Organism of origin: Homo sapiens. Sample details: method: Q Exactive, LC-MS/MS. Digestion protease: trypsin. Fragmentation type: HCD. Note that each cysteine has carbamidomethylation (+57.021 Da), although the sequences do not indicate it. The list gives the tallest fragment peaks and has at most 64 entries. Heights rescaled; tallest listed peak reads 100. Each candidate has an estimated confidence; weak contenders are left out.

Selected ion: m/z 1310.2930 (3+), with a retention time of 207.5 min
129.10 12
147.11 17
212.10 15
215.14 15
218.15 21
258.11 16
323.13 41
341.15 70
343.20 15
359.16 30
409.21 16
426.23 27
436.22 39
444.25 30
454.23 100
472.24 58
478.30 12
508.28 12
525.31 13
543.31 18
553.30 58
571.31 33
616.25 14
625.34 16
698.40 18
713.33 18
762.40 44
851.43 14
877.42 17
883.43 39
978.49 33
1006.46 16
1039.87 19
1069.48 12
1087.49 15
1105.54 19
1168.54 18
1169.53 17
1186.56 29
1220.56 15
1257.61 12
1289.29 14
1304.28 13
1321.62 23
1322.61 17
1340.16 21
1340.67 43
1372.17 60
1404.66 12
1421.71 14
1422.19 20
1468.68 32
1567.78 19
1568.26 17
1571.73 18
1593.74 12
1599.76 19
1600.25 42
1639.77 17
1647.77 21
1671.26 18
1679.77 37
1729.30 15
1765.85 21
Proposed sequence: EGATLVCGGNQVPRPGFFFEPTVFTDVEDHM[Oxidation]FIAK (99%)
Mods: oxidation on M31
Molecular formula: C178H262N44O53S2
Error: -0.7 ppm
Share of listed intensity explained: 76%
Species: Homo sapiens
Residues whose order the peaks leave open: E1-A3, G8-Q11, P13-G16, F17-E20, P21-V23, F32-I33
Fragment ions:
129.10 12 y1-H2O
147.11 17 y1
212.10 15 ?
215.14 15 TL internal
218.15 21 y2
258.11 16 b3
323.13 41 ?
341.15 70 b4-H2O
343.20 15 GATL internal
359.16 30 b4
409.21 16 ?
426.23 27 ?
436.22 39 ?
444.25 30 a5
454.23 100 b5-H2O
472.24 58 b5
478.30 12 y4
508.28 12 ?
525.31 13 ?
543.31 18 a6
553.30 58 b6-H2O
571.31 33 b6
616.25 14 ?
625.34 16 y5
698.40 18 y6-CH4SO
713.33 18 b7-H2O
762.40 44 y6
851.43 14 y15-CH4SO²⁺
877.42 17 y7
883.43 39 y15²⁺
978.49 33 ?
1006.46 16 y8
1039.87 19 ?
1069.48 12 b11-H2O
1087.49 15 b11
1105.54 19 y9
1168.54 18 y19²⁺
1169.53 17 b12-NH3
1186.56 29 b12
1220.56 15 y10
1257.61 12 y11-CH4SO
1289.29 14 ?
1304.28 13 parent-H2O³⁺
1321.62 23 y11
1322.61 17 ?
1340.16 21 y23-CH4SO²⁺
1340.67 43 y23-CH4SO²⁺ M+1
1372.17 60 y23²⁺
1404.66 12 ?
1421.71 14 y24²⁺
1422.19 20 ?
1468.68 32 y12
1567.78 19 y28-CH4SO²⁺
1568.26 17 ?
1571.73 18 ?
1593.74 12 ?
1599.76 19 y28²⁺
1600.25 42 y28²⁺ M+1
1639.77 17 ?
1647.77 21 ?
1671.26 18 y29-NH3²⁺
1679.77 37 y29²⁺
1729.30 15 y30²⁺
1765.85 21 y15